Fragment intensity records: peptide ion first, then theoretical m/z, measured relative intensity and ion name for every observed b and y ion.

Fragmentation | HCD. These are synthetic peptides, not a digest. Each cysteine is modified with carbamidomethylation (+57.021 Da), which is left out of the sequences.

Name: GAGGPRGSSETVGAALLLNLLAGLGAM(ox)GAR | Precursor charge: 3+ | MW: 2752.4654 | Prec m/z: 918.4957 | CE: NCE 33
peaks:
175.12 | 15 y1
243.11 | 5 b4
246.16 | 3 y2
303.18 | 13 y3
450.21 | 10 y4
521.25 | 16 y5
528.76 | 13 b12++
557.27 | 20 b13++
578.27 | 61 y6
592.79 | 49 b14++
628.30 | 100 b15++
640.32 | 6 b8
684.85 | 68 b16++
691.36 | 20 y7
741.39 | 35 b17++
748.38 | 95 y8
797.93 | 12 b18++
819.41 | 82 y9
854.95 | 15 b19++
856.39 | 9 b10
911.49 | 51 b20++
932.50 | 57 y10
957.44 | 8 b11
1045.58 | 26 y11
1056.51 | 18 b12
1088.61 | 4 b24++
1113.53 | 9 b13
1159.63 | 39 y12
1184.57 | 8 b14
1255.60 | 25 b15
1272.71 | 20 y13
1368.69 | 21 b16
1385.79 | 7 y14
1481.77 | 11 b17
1498.88 | 4 y15
1594.85 | 6 b18

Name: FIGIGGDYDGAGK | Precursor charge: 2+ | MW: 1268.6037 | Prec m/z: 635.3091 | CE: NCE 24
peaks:
147.11 | 1 y1
204.13 | 3 y2
261.16 | 42 b2
275.17 | 1 y3
318.18 | 41 b3
332.19 | 7 y4
363.16 | 1 y7++
420.18 | 1 y9++
431.27 | 10 b4
447.22 | 2 y5
476.72 | 2 y10++
488.29 | 2 b5
505.23 | 5 y11++
545.31 | 1 b6
561.77 | 7 y12++
610.28 | 6 y6
660.34 | 1 b7
725.31 | 3 y7
782.33 | 14 y8
823.40 | 1 b8
839.35 | 85 y9
938.43 | 1 b9
952.44 | 9 y10
995.45 | 1 b10
1009.46 | 100 y11
1066.48 | 1 b11
1122.54 | 1 y12

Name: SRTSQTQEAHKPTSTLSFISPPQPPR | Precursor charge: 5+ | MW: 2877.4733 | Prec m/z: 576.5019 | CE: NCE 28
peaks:
175.12 | 6 y1
185.12 | 2 y3++
272.17 | 2 y2
297.67 | 16 y5++
346.20 | 100 y6++
369.22 | 34 y3
389.71 | 11 y7++
459.72 | 2 b8++
495.24 | 1 b9++
497.28 | 9 y4
560.28 | 4 b5
563.77 | 2 b10++
585.30 | 4 b16+++
594.34 | 69 y5
614.31 | 14 b17+++
627.81 | 4 b11++
661.33 | 3 b6
663.33 | 20 b18+++
676.34 | 3 b12++
691.39 | 28 y6
701.03 | 6 b19+++
730.04 | 13 b20+++
778.42 | 14 y7
789.38 | 3 b7
877.45 | 5 b16++
920.96 | 13 b17++
994.50 | 10 b18++

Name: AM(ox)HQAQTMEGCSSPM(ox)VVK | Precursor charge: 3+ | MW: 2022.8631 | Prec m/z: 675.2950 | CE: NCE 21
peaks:
147.11 | 30 y1
246.18 | 28 y2
392.67 | 27 b7++
458.19 | 35 b8++
462.22 | 16 y8++
484.20 | 8 b4
490.73 | 24 y9++
522.72 | 83 b9++
551.23 | 38 b10++
555.25 | 32 y10++
589.34 | 51 y5
620.77 | 17 y11++
631.24 | 28 b11++
671.30 | 35 y12++
676.37 | 50 y6
683.29 | 44 b6
763.40 | 99 y7
784.34 | 33 b7
889.85 | 20 b16++
915.38 | 28 b8
923.43 | 44 y8
939.39 | 28 b17++
980.45 | 100 y9
1044.42 | 23 b9
1101.45 | 9 b10
1109.50 | 61 y10

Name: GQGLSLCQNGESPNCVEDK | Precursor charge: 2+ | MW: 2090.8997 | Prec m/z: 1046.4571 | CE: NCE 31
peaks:
147.11 | 14 y1
186.09 | 21 b2
243.11 | 58 b3
262.14 | 32 y2
356.19 | 11 b4
391.18 | 35 y3
443.22 | 11 b5
490.25 | 20 y4
556.31 | 10 b6
650.28 | 24 y5
716.34 | 7 b7
764.32 | 8 y6
768.81 | 4 y13++
861.38 | 100 y7
868.86 | 4 y15++
948.41 | 81 y8
953.92 | 4 y17++
958.44 | 5 b9
1015.46 | 6 b10
1077.45 | 11 y9
1134.47 | 59 y10
1144.51 | 6 b11
1231.54 | 15 b12
1248.52 | 45 y11
1376.57 | 24 y12
1536.61 | 55 y13
1649.69 | 16 y14
1736.72 | 23 y15
1906.83 | 3 y17

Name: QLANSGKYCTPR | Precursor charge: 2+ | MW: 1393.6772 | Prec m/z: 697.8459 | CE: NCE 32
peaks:
175.12 | 30 y1
242.15 | 39 b2
272.17 | 21 y2
313.19 | 12 b3
373.22 | 9 y3
484.73 | 21 y8++
533.25 | 38 y4
541.76 | 10 y9++
577.27 | 47 y10++
633.82 | 25 y11++
696.31 | 80 y5
824.41 | 10 y6
881.43 | 57 y7
968.46 | 58 y8
1082.50 | 56 y9
1153.54 | 100 y10

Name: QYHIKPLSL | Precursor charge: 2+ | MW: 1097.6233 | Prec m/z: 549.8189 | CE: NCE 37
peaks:
110.07 | 100 H immonium
132.10 | 49 y1
219.13 | 83 y2
292.13 | 5 b2
332.22 | 7 y3
384.21 | 2 b6++
404.26 | 24 y7++
429.19 | 69 b3
429.27 | 73 y4
484.27 | 6 b8++
485.79 | 3 y8++
542.27 | 20 b4
557.37 | 61 y5
670.45 | 12 y6
767.42 | 4 b6
807.51 | 14 y7
970.57 | 2 y8

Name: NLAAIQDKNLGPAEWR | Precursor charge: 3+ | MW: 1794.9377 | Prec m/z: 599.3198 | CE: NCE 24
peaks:
175.12 | 2 y1
228.13 | 27 b2
299.17 | 13 b3
329.67 | 13 y5++
358.18 | 6 y6++
361.20 | 4 y2
370.21 | 8 b4
414.72 | 1 y7++
427.74 | 1 b8++
483.29 | 3 b5
484.76 | 3 b9++
490.24 | 2 y3
535.79 | 2 y9++
541.30 | 2 b10++
561.28 | 4 y4
569.81 | 3 b11++
593.30 | 9 y10++
657.33 | 13 y11++
658.33 | 23 y5
713.88 | 23 y12++
715.35 | 23 y6
726.38 | 1 b7
749.39 | 43 y13++
784.91 | 100 y14++
828.44 | 3 y7
841.45 | 2 y15++
854.47 | 4 b8
942.48 | 3 y8
968.52 | 6 b9
1070.57 | 1 y9
1081.60 | 2 b10
1138.62 | 3 b11
1313.66 | 1 y11